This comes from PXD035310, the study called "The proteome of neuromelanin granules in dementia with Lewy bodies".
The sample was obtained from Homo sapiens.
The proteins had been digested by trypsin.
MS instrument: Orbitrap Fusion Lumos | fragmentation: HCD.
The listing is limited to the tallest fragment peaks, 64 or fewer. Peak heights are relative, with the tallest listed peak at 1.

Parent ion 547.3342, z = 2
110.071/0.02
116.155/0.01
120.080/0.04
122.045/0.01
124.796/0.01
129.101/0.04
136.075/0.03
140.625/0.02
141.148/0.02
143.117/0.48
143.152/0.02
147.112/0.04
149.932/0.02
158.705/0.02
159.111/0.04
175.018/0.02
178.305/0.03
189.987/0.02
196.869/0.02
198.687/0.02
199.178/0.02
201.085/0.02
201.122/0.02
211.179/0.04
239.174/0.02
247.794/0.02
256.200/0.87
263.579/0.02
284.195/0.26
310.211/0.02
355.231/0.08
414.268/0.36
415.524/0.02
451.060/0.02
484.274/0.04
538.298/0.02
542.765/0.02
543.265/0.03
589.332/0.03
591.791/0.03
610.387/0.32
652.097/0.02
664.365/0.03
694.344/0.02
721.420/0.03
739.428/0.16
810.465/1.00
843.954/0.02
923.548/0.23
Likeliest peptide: [Carbamidomethyl]-LLAEPVPGIK
P(correct): 0.85
Monoisotopic mass: 1092.6543 Da; Mass error: -0.4 ppm; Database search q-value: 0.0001; Precursor neutral mass: 1092.654 Da
Annotated peaks: y1-H2O = 129.101; a1 = 143.117; y1 = 147.112; int AE = 201.085; a2 = 256.200; b2 = 284.195; b3 = 355.231; y4 = 414.268; b4 = 484.274; y6 = 610.387; y7-H2O = 721.420; y7 = 739.428; y8 = 810.465; y9 = 923.548